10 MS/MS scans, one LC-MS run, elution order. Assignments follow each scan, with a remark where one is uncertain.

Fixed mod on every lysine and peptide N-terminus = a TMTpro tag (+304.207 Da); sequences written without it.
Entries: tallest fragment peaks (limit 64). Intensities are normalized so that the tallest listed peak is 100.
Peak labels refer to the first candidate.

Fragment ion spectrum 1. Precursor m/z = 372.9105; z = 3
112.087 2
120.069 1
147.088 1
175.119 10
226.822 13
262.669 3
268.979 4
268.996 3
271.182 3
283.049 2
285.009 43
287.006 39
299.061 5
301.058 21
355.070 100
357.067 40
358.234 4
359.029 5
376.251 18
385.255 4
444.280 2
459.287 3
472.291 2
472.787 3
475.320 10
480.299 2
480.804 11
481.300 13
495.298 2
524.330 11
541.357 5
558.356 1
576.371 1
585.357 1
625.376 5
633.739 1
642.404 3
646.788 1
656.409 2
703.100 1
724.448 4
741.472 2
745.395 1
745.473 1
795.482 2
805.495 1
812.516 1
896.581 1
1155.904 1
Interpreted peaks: [(175.119, "y1+"), (385.255, "y3+"), (541.357, "y4+"), (271.182, "y4++"), (642.404, "y5+"), (475.320, "b2+"), (576.371, "b3+"), (524.330, "y4-NH3+"), (262.669, "y4-NH3++"), (625.376, "y5-NH3+"), (558.356, "b3-H2O+"), (112.087, "imm R-NH3")]
Potential peptides:
* IGTRIPR (0.45)
* LGTRIPR (0.15)
* anything else (0.40)
These differ only by I and L, which have the same mass.

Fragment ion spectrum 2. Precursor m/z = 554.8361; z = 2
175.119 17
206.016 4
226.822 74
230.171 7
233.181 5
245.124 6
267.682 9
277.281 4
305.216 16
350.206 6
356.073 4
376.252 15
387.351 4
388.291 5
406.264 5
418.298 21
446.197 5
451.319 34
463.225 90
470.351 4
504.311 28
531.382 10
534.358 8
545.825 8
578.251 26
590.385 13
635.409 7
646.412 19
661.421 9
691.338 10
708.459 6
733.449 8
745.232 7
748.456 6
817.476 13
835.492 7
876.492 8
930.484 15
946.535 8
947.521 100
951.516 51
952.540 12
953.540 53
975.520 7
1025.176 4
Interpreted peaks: [(175.119, "y1+"), (406.264, "b1+"), (590.385, "b3+"), (661.421, "b4+"), (748.456, "b5+"), (835.492, "b6+"), (817.476, "b6-H2O+"), (305.216, "cleaved tag")]
Potential peptides:
* TALASSVR (0.90)
Cleavages seen: 6 of 7

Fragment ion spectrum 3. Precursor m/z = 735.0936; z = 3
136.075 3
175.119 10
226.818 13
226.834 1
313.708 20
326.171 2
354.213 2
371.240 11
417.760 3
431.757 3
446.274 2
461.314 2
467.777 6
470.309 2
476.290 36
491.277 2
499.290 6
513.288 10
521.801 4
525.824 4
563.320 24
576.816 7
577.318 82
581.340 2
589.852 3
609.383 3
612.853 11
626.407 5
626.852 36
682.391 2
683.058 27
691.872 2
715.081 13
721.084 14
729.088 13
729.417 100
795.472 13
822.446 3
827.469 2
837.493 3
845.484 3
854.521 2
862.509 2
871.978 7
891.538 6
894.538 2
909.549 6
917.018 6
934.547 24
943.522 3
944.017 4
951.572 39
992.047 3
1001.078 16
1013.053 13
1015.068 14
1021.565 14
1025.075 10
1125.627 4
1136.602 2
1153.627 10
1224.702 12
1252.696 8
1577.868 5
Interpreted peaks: [(175.119, "y1+"), (371.240, "y3+"), (626.407, "y5+"), (313.708, "y5++"), (854.521, "y7+"), (951.572, "y8+"), (476.290, "y8++"), (525.824, "y9++"), (589.852, "y10++"), (822.446, "y15++"), (871.978, "y16++"), (461.314, "b1+"), (862.509, "b6+"), (431.757, "b6++"), (513.288, "b7++"), (1153.627, "b8+"), (577.318, "b8++"), (1252.696, "b9+"), (626.852, "b9++"), (1577.868, "b12+"), (917.018, "b14++"), (354.213, "y3-NH3+"), (609.383, "y5-NH3+"), (837.493, "y7-NH3+"), (934.547, "y8-NH3+"), (467.777, "y8-NH3++"), (581.340, "y10-NH3++"), (845.484, "b6-NH3+"), (1136.602, "b8-NH3+"), (1125.627, "a8+"), (1224.702, "a9+"), (729.088, "precursor-H2O+++"), (729.417, "precursor-NH3+++"), (326.171, "internal-PVE"), (136.075, "imm Y")]
Potential peptides:
* RVGGSTYQVPVEVRPVR (0.99)
Cleavages seen: 10 of 16

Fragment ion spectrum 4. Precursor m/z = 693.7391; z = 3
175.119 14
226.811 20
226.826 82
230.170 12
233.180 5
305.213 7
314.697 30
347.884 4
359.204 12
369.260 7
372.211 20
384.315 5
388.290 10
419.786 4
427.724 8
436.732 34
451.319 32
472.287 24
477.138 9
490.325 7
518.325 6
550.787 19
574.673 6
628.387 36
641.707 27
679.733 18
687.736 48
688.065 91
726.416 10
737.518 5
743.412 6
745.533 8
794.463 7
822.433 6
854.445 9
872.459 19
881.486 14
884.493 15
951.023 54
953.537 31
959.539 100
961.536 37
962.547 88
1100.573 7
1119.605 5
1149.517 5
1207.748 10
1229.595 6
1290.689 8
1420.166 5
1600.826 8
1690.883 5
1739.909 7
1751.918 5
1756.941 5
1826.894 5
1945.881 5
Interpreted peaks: [(175.119, "y1+"), (359.204, "y3+"), (472.287, "y4+"), (628.387, "y5+"), (314.697, "y5++"), (743.412, "y6+"), (372.211, "y6++"), (872.459, "y7+"), (436.732, "y7++"), (1100.573, "y9+"), (550.787, "y9++"), (1229.595, "y10+"), (737.518, "b1+"), (369.260, "b1++"), (490.325, "b3++"), (1207.748, "b5+"), (726.416, "b7++"), (854.445, "y7-H2O+"), (427.724, "y7-H2O++"), (687.736, "precursor-H2O+++"), (688.065, "precursor-NH3+++"), (305.213, "cleaved tag")]
Potential peptides:
* KIEIDEDRLPSR (0.99)
Cleavages seen: 9 of 11

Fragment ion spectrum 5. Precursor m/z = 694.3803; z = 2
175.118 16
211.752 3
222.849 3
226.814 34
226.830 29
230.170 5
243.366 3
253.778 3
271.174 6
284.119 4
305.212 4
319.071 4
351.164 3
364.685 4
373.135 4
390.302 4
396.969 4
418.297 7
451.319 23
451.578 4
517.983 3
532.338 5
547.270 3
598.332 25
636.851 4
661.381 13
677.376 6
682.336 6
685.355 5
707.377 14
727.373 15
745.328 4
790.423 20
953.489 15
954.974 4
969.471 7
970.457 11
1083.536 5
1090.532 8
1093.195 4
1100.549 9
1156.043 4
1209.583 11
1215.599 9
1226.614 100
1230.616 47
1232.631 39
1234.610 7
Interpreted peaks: [(175.118, "y1+"), (598.332, "y4+"), (727.373, "y5+"), (970.457, "y7+"), (418.297, "b1+"), (532.338, "b2+"), (661.381, "b3+"), (790.423, "b4+"), (953.489, "b5+"), (1100.549, "b6+"), (271.174, "y2-NH3+"), (1083.536, "b6-NH3+"), (390.302, "a1+"), (373.135, "internal-NEE"), (305.212, "cleaved tag")]
Potential peptides:
* LNEEYFLR (0.99)
Cleavages seen: 7 of 7

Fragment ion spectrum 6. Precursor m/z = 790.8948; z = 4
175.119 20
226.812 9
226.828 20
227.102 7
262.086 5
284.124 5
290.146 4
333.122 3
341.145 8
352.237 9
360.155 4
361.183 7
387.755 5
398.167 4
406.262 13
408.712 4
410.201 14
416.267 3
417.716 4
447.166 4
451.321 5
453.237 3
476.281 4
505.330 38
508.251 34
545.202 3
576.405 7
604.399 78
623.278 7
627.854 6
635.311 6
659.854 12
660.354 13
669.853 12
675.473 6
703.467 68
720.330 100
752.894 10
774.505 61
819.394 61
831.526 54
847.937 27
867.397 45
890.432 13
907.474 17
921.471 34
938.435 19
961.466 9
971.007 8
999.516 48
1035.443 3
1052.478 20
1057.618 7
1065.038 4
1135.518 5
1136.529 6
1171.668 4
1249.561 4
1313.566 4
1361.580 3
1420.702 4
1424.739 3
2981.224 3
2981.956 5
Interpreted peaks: [(175.119, "y1+"), (635.311, "y7+"), (819.394, "y9+"), (410.201, "y9++"), (890.432, "y10+"), (961.466, "y11+"), (476.281, "b2+"), (669.853, "b10++"), (847.937, "b14++"), (921.471, "b15++"), (971.007, "b16++"), (999.516, "b17++"), (1065.038, "b18++")]
Potential peptides:
* GNPTVEAEVHLEGGFVGMAAAPSGASTGSR (0.90)
Cleavages seen: 12 of 29
Probably mixed in: TVVVAGPENM[+15.9949]NAFPDFADR, charge 3, m/z 790.73; its peaks: y2+ 290.146, y3+ 361.183, b2+ 505.330, y4+ 508.251, b3+ 604.399, y5+ 623.278, b4+ 703.467, y6+ 720.330, b5+ 774.505, b6+ 831.526, y7+ 867.397, y8+ 938.435, y9+ 1052.478, b8+ 1057.618, b9+ 1171.668, y11+ 1313.566

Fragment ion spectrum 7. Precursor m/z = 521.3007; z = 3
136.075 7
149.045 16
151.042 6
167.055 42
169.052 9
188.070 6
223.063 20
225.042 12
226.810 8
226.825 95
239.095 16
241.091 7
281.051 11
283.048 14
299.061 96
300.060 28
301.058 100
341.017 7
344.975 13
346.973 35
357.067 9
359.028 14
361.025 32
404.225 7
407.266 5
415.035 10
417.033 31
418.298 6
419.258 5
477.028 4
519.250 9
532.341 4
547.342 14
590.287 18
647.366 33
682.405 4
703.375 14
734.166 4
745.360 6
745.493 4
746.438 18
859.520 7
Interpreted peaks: [(404.225, "y4+"), (519.250, "y5+"), (590.287, "y6+"), (703.375, "y7+"), (419.258, "b1+"), (532.341, "b2+"), (647.366, "b3+"), (746.438, "b4+"), (859.520, "b5+")]
Potential peptides:
* NIDVLIADTAGR (0.90)
Cleavages seen: 8 of 11

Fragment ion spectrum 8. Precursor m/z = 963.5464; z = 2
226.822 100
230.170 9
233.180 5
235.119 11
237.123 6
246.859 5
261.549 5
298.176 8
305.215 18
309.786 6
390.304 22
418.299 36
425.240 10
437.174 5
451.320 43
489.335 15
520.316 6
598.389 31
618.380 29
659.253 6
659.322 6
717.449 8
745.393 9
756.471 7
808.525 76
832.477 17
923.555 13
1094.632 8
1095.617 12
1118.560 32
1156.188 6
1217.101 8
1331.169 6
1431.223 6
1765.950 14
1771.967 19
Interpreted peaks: [(451.320, "y1+"), (598.389, "y2+"), (808.525, "y4+"), (923.555, "y5+"), (1094.632, "y7+"), (418.299, "b1+"), (489.335, "b2+"), (618.380, "b3+"), (717.449, "b4+"), (832.477, "b5+"), (1118.560, "b8+"), (390.304, "a1+"), (305.215, "cleaved tag")]
Potential peptides:
* IAEVDGNDPLFK (0.99)
Cleavages seen: 9 of 11

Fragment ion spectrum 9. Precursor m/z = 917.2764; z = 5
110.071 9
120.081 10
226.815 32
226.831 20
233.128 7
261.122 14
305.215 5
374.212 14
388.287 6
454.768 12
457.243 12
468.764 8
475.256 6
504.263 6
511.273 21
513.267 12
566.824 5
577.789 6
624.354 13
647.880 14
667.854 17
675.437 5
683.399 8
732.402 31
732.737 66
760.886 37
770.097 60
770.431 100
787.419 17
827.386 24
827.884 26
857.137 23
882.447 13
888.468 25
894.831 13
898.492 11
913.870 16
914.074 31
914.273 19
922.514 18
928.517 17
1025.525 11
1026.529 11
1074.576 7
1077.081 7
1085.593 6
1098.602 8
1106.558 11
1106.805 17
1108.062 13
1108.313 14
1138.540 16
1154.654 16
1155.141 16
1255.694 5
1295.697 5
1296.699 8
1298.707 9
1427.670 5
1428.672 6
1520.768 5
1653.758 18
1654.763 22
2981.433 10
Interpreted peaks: [(374.212, "y3+"), (511.273, "y4+"), (624.354, "y5+"), (787.419, "y6+"), (888.468, "y7+"), (1025.525, "y8+"), (513.267, "y8++"), (577.789, "y9++"), (1427.670, "y12+"), (1653.758, "y14+"), (827.386, "y14++"), (468.764, "b5++"), (566.824, "b7++"), (667.854, "b9++"), (1520.768, "b11+"), (760.886, "b11++"), (732.402, "b14+++"), (770.097, "b15+++"), (504.263, "y8-H2O++"), (913.870, "precursor-NH3^5"), (475.256, "internal-PYIT"), (675.437, "internal-IEK"), (110.071, "imm H"), (120.081, "imm F"), (305.215, "cleaved tag"), (732.737, "b14+++ M+1"), (770.431, "b15+++ M+1"), (827.884, "y14++ M+1"), (914.074, "precursor-NH3^5 M+1"), (914.273, "precursor-NH3^5 M+2"), (1026.529, "y8+ M+1"), (1428.672, "y12+ M+1"), (1654.763, "y14+ M+1")]
Potential peptides:
* DRFNVPVSDADIEKLPYITFPEGSEEHTYLHAQR (0.90)
Cleavages seen: 15 of 33

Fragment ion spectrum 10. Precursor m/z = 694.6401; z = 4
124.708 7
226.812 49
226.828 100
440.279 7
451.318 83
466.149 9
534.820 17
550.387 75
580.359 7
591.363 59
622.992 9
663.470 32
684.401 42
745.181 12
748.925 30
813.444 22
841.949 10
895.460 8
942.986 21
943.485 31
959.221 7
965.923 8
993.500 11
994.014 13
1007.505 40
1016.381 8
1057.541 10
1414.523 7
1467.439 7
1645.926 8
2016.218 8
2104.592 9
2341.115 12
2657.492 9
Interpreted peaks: [(451.318, "y1+"), (550.387, "y2+"), (663.470, "y3+"), (534.820, "b4++"), (591.363, "b5++"), (684.401, "b6++"), (748.925, "b7++"), (813.444, "b8++"), (841.949, "b9++"), (942.986, "b11++"), (1007.505, "b12++"), (943.485, "b11++ M+1")]
Potential peptides:
* MAEKIWEEGSDEVLVK (0.99)
Cleavages seen: 11 of 15

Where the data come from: The digest was prepared with trypsin. Data were collected on Orbitrap Fusion Lumos.